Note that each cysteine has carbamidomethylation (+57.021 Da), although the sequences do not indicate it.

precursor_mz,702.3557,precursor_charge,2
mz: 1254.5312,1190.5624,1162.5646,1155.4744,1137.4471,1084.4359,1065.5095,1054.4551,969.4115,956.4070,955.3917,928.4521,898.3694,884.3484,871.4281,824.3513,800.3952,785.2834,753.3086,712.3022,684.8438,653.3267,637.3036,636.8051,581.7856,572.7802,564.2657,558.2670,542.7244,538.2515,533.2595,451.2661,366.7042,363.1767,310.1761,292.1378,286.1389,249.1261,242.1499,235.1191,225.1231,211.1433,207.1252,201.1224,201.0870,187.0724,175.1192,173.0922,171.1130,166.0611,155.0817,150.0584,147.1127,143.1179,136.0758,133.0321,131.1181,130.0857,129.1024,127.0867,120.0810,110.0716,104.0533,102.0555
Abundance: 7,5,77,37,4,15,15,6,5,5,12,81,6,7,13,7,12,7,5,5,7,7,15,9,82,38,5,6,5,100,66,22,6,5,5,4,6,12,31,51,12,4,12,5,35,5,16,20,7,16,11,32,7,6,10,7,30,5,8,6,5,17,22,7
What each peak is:
110.07	imm H
120.08	imm F
136.08	imm Y
175.12	y1
207.13	internal-PH-CO
225.12	b2-NH3
235.12	internal-PH
242.15	b2
292.14	internal-PHG
363.18	internal-QPH
451.27	y3
533.26	y9(2+)
572.78	y10-H2O(2+)
581.79	y10(2+)
636.81	y11-H2O(2+)
637.30	y11-NH3(2+)
653.33	y5
800.40	y6
871.43	y7
928.45	y8
1065.51	y9
1162.56	y10
ID: LQPHGAFSDYLR
Confidence in the match: high, 99%
Close rivals: none in contention
Elemental formula: C64H94N18O18; Calculated mass: 1402.6993 Da; Precursor error: -1.8 ppm; Explained intensity: 54%; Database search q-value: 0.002; Source protein: Oxidoreductase (EHO51_07955, A0A3G8M773); Protein positions: 176-187; Order taken from the database: L1-Q2, S8-D9, Y10-L11

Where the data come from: Organism of origin: Methylocystis hydrogenophila. Sample details: strain: SC2; material: cells. Digest: trypsin. Instrument used: Q Exactive.